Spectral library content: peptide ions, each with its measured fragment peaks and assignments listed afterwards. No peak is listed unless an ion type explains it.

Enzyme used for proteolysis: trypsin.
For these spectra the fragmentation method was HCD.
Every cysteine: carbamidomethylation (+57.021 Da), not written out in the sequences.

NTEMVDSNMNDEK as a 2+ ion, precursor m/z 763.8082
1311.53 = 309 <y11>, 1182.49 = 356 <y10>, 1051.44 = 515 <y9>, 952.36 = 637 <y8>, 837.34 = 297 <y7>
505.23 = 181 <y4>, 391.18 = 155 <y3>, 345.14 = 443 <b3>, 328.11 = 152 <b3-NH3>, 327.13 = 248 <b3-H2O>
276.16 = 161 <y2>, 231.10 = 183 <internal TE>, 216.10 = 999 <b2>, 198.09 = 238 <b2-H2O>, 188.10 = 355 <a2>
Probability correct: 99%

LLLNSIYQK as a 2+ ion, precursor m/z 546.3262
865.47 = 415 <y7>, 752.40 = 209 <y6>, 638.36 = 71 <y5>, 438.23 = 230 <y3>, 315.17 = 95 <internal LNS>
292.13 = 105 <internal YQ>, 275.17 = 110 <y2>, 227.17 = 361 <b2>, 199.18 = 999 <a2>, 136.08 = 124 <immonium Y>
130.09 = 113 <y1-NH3>, 129.10 = 168 <y1-H2O>
Probability correct: 99%

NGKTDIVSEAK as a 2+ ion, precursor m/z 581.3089
862.45 = 622 <y8>, 844.45 = 60 <y8-H2O>, 815.42 = 56 <b8>, 761.40 = 226 <y7>, 646.38 = 126 <y6>
629.32 = 57 <b6>, 572.80 = 120 <parent-NH3²⁺>, 533.29 = 138 <y5>, 524.29 = 46 <y10²⁺>, 516.25 = 63 <b5>
495.77 = 72 <y9²⁺>, 487.27 = 74 <y9-NH3²⁺>, 434.22 = 254 <y4>, 429.23 = 72 <internal TDIV>, 384.19 = 51 <b4-NH3>
330.17 = 73 <y3-NH3>, 329.18 = 50 <y3-H2O>, 300.16 = 51 <b3>, 283.14 = 200 <b3-NH3>, 282.16 = 66 <b3-H2O>
218.15 = 349 <y2>, 186.12 = 298 <internal GK>, 147.11 = 265 <y1>, 144.08 = 46 <a2>, 130.09 = 136 <y1-NH3>
129.10 = 999 <y1-H2O>
Probability correct: 99%